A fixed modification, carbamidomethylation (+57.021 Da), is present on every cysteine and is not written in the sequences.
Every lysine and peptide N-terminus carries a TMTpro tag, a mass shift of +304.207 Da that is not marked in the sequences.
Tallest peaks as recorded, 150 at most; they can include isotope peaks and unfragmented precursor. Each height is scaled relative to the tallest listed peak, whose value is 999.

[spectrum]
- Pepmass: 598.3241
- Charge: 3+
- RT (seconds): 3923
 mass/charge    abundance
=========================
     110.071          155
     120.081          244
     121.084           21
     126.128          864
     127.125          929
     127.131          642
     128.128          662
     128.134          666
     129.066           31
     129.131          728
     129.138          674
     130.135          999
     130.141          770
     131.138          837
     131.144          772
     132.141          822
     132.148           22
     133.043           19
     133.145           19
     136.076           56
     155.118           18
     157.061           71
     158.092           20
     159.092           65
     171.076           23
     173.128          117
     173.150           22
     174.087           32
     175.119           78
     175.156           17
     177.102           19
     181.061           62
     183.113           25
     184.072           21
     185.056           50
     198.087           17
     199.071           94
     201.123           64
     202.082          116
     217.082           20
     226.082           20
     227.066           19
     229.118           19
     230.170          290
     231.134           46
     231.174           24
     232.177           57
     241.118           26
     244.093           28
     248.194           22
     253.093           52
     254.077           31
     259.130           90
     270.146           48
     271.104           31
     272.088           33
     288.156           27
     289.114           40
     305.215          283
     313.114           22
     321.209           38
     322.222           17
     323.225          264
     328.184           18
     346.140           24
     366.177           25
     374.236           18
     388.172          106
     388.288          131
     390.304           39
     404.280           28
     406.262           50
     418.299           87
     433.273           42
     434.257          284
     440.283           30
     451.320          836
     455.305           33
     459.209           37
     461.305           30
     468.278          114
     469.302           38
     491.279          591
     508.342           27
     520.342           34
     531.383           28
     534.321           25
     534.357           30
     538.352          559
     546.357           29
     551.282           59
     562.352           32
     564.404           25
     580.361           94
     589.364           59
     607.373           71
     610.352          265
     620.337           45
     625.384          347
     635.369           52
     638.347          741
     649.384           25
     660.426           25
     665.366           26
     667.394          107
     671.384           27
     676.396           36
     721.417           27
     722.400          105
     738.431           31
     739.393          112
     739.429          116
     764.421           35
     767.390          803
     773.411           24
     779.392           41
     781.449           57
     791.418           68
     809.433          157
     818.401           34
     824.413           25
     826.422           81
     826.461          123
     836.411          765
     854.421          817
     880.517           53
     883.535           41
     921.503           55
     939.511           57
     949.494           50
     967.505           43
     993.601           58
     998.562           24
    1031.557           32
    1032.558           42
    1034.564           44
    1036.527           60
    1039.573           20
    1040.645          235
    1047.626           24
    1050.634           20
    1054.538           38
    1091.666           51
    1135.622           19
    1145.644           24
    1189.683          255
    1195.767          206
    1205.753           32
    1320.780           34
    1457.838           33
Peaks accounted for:
120.081	imm(F)
121.084	imm(F) M+1
126.128	reporter
127.125	reporter
127.131	reporter
128.128	reporter
128.134	reporter
129.131	reporter
129.138	reporter
130.135	reporter
130.141	reporter
131.138	reporter
131.144	reporter
132.141	reporter
132.148	reporter
133.145	reporter
173.128	internal SI-CO
174.087	internal SN-CO
183.113	internal SI-H2O
184.072	internal SN-H2O
199.071	internal ES-H2O
201.123	internal SI
202.082	internal SN
217.082	internal ES
270.146	internal SIS-H2O
271.104	internal SNS-H2O
288.156	internal SIS
289.114	internal SNS
305.215	tag ion
406.262	a1
434.257	b1
451.320	y1
491.279	b2
520.342	y2-H2O
538.352	y2
607.373	y3-H2O
610.352	a3
620.337	b3-H2O
625.384	y3
638.347	b3
721.417	y4-H2O
722.400	y4-NH3
739.393	a4
739.429	y4
767.390	b4
809.433	y5-NH3
826.422	a5
826.461	y5
836.411	b5-H2O
854.421	b5
939.511	a6
949.494	b6-H2O
967.505	b6
1036.527	b7-H2O
1054.538	b7
ID: EGFESISNSSK
Confidence in the match: high, 99%
Lower-ranked matches: -
Bonds covered: 10 of 10
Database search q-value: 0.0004
Observed mass: 1791.950 Da
Order taken from the database: none

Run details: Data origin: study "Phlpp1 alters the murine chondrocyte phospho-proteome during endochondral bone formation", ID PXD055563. Biological source: Mus musculus. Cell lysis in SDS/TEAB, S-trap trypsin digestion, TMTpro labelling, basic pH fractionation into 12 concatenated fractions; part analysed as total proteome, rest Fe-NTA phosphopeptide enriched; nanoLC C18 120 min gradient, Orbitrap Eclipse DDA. Recorded for this sample: material: chondrocytes; extract: total protein (unenriched); fraction: 01. Protein digestion was performed with trypsin.